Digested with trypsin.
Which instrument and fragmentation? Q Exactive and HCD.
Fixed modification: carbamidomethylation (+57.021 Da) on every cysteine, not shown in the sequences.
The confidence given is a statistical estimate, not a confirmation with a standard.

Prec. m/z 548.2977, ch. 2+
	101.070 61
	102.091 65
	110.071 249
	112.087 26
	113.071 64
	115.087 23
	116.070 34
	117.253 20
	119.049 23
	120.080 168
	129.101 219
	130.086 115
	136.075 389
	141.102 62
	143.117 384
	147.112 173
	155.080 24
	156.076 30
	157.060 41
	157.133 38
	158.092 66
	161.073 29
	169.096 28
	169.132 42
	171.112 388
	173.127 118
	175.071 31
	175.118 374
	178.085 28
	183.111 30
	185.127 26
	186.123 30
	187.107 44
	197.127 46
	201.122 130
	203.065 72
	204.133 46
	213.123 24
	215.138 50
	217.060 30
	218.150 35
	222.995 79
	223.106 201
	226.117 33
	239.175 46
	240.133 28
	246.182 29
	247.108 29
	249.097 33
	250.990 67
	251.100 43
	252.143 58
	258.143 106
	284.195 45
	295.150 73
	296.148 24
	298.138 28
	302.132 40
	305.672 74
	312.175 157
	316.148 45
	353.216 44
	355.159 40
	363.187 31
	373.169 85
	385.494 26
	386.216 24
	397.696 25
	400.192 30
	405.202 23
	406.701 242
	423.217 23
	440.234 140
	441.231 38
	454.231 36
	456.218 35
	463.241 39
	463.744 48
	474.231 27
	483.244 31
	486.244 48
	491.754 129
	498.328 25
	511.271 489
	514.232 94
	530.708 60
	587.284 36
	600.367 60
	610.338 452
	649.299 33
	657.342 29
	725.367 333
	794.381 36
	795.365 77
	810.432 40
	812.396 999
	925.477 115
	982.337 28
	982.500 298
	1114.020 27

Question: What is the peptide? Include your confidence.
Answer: IGISDVAQHR, secure

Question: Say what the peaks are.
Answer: 101.070 (imm Q); 110.071 (imm H); 112.087 (imm R-NH3); 143.117 (a2); 158.092 (y1-NH3); 171.112 (b2); 173.127 (int(IS-CO)); 175.071 (int(SD-CO)); 175.118 (y1); 183.111 (int(IS-H2O)); 201.122 (int(IS)); 203.065 (int(SD)); 240.133 (int(GIS-H2O)); 258.143 (int(GIS)); 284.195 (b3); 295.150 (y2-NH3); 298.138 (int(ISD-H2O)); 302.132 (int(SDV)); 305.672 (y5(2+)); 312.175 (y2); 316.148 (int(ISD)); 353.216 (b4-H2O); 363.187 (y6(2+)); 373.169 (int(GISD)); 397.696 (y7-H2O(2+)); 406.701 (y7(2+)); 440.234 (y3); 463.241 (y8(2+)); 483.244 (y9-NH3(2+)); 491.754 (y9(2+)); 511.271 (y4); 610.338 (y5); 725.367 (y6); 794.381 (y7-H2O); 795.365 (y7-NH3); 812.396 (y7); 925.477 (y8); 982.500 (y9)

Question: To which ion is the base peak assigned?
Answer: The peak at m/z 812.396 comes from y7, that is, the last 7 residues (SDVAQHR), charge 1+.

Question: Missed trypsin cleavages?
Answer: No missed sites.

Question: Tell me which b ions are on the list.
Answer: b2 and b3.